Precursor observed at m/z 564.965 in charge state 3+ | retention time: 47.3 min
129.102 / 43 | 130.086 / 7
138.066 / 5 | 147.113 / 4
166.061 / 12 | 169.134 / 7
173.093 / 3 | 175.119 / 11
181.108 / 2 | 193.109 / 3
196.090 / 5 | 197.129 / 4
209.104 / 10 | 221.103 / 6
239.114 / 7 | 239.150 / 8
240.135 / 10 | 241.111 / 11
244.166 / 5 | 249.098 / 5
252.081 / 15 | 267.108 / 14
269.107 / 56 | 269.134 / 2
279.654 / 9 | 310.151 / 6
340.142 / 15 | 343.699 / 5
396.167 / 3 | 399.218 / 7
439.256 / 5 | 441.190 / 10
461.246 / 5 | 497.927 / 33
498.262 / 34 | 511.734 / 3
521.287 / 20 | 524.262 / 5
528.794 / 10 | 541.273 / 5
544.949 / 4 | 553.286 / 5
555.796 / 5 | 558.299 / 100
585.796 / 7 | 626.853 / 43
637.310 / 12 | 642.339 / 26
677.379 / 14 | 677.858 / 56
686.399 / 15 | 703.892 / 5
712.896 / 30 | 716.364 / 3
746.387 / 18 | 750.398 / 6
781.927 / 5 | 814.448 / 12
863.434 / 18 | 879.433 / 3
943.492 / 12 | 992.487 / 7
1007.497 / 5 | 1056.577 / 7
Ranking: {"MHATPVLEQKPASQR": 0.99}
Molecular formula: C72H121N23O22S
Explained intensity: 56%
Bonds covered: 11 of 14
Protein: Aurora kinase (NEMVEDRAFT_v1g230469, A7SLH0)
Protein positions: 300-314
Ion assignments: 169.134 -> int. PV-CO | 173.093 -> int. AT | 175.119 -> y1 | 181.108 -> int. HA-CO | 197.129 -> int. PV | 209.104 -> int. HA | 221.103 -> b4^2 | 241.111 -> a2 | 269.107 -> b2 | 279.654 -> y5^2 | 310.151 -> b6-H2O^2 | 340.142 -> b3 | 343.699 -> y6^2 | 399.218 -> y7-NH3^2 | 439.256 -> int. PVLE | 441.190 -> b4 | 461.246 -> y4 | 521.287 -> y14^3 | 528.794 -> y9^2 | 541.273 -> y5-NH3 | 558.299 -> y5 | 626.853 -> y11^2 | 637.310 -> b6 | 677.379 -> y12^2 | 686.399 -> y6 | 703.892 -> y13-H2O^2 | 712.896 -> y13^2 | 750.398 -> b7 | 814.448 -> y7 | 879.433 -> b8 | 943.492 -> y8 | 1007.497 -> b9 | 1056.577 -> y9

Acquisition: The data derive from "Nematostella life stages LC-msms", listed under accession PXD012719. In terms of species, the sample is from Nematostella vectensis. The proteins underwent trypsin digestion. Instrument: Q Exactive, HCD.